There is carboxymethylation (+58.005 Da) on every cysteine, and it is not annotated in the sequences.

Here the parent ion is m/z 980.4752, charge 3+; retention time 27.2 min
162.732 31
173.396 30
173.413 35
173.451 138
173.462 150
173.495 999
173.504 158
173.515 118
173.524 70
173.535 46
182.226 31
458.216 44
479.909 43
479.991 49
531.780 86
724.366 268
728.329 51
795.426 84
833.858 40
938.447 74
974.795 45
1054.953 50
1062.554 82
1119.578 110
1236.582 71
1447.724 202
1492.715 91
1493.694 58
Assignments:
y(8): 795.426
y(11): 1062.554
y(11)++: 531.780
y(12): 1119.578
y(16): 1447.724
y(16)++: 724.366
b(14): 1236.582
b(17): 1492.715
p-NH3+++: 974.795
Best match: GAP(+15.99)GEKGEGGPP(+15.99)GIAGQP(+15.99)GGTGPP(+15.99)GPP(+15.99)GPQGVK (long shot, 30%) / other (likely, 70%)

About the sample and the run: Source organism: Sus scrofa. The study compares the proteomes of decellularized extracellular matrix (dECM) biomaterials from two porcine tissue sources. Native vocal fold tissue, vocal fold dECM, and a commercial small intestinal submucosa dECM were each analysed in six runs. Sample details: material: vocal fold; treatment: native (not decellularized). The proteins had been digested by trypsin. Spectra were acquired on Orbitrap Fusion.